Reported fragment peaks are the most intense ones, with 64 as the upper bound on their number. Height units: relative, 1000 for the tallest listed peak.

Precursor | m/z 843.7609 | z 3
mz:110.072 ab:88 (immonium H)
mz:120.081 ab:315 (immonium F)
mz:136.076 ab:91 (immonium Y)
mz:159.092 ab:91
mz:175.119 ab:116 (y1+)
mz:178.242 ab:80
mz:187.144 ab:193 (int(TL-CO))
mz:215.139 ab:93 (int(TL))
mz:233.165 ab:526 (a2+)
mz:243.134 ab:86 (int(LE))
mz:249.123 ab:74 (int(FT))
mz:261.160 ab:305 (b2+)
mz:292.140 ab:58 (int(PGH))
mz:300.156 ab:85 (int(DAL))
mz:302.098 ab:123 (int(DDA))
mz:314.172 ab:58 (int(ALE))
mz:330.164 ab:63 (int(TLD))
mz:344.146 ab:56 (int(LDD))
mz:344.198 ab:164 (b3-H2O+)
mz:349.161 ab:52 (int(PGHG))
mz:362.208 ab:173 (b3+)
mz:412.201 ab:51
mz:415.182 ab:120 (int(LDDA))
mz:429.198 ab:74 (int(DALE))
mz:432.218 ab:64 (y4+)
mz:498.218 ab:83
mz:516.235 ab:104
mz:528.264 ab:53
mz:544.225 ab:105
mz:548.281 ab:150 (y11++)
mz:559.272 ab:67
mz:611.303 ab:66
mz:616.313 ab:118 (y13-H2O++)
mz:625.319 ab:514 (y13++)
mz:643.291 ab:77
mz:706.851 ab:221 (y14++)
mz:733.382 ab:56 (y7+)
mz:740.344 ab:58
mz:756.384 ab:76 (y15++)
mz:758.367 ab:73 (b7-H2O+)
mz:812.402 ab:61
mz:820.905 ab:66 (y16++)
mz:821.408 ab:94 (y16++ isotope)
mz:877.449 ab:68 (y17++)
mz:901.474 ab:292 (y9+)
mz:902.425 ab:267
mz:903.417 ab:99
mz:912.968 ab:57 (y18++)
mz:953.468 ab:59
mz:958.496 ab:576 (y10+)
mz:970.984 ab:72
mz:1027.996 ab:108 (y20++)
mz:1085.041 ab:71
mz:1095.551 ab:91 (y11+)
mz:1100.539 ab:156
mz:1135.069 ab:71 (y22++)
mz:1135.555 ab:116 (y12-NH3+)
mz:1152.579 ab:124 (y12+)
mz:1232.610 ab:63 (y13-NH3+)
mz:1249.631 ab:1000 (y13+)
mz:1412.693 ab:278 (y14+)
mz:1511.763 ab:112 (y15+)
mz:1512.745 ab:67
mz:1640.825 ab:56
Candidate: LFTLDDALEVYPGHGPASTIGAER
Match confidence: 99%
Elemental formula: C113H173N29O37
Precursor error: +2.4 ppm
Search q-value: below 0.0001

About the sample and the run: The biological material was derived from Moorella thermoacetica ATCC 39073. Recorded for this sample: strain: ATCC 39073. Protease for the digest: trypsin. Spectra from Orbitrap Fusion Lumos, fragmentation method HCD.